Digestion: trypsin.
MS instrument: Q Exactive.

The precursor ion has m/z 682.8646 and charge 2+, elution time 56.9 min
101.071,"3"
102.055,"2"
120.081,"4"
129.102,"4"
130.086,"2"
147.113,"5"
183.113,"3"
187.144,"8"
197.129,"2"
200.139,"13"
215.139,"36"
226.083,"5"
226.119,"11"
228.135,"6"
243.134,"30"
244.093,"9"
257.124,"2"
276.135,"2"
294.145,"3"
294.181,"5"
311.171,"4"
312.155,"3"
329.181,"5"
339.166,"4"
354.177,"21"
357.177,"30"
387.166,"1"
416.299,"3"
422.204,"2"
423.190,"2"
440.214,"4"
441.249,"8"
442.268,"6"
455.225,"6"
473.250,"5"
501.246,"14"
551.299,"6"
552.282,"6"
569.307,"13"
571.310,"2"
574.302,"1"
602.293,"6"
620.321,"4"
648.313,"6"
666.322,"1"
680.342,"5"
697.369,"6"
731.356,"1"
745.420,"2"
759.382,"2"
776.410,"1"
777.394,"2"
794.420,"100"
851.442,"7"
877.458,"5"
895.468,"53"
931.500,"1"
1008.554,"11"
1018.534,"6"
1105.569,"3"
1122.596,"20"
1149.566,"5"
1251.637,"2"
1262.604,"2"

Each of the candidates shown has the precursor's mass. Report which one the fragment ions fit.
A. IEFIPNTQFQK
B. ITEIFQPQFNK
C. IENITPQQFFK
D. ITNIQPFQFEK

Result: C, IENITPQQFFK.

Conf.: 99%
Ion assignments: 101.071: Q immonium, 102.055: E immonium, 120.081: F immonium, 129.102: y1-H2O, 130.086: y1-NH3, 147.113: y1, 200.139: int NI-CO, 215.139: a2, 226.083: int EN-H2O, 226.119: int PQ, 228.135: int NI, 243.134: b2, 244.093: int EN, 257.124: int QQ, 276.135: int QF, 294.181: y2, 329.181: a3, 339.166: b3-H2O, 354.177: int PQQ, 357.177: b3, 441.249: y3, 455.225: int TPQQ, 501.246: int PQQF, 551.299: y4-H2O, 552.282: y4-NH3, 569.307: y4, 571.310: b5, 648.313: int PQQFF, 680.342: y5-NH3, 697.369: y5, 777.394: y6-NH3, 794.420: y6, 877.458: y7-H2O, 895.468: y7, 1008.554: y8, 1105.569: y9-NH3, 1122.596: y9, 1251.637: y10
Probable second peptide in the scan: TLMSWVDDIRK, charge 2, m/z 682.36; its peaks: 416.299: y3, 745.420: y6, 931.500: y7, 1018.534: y8, 1149.566: y9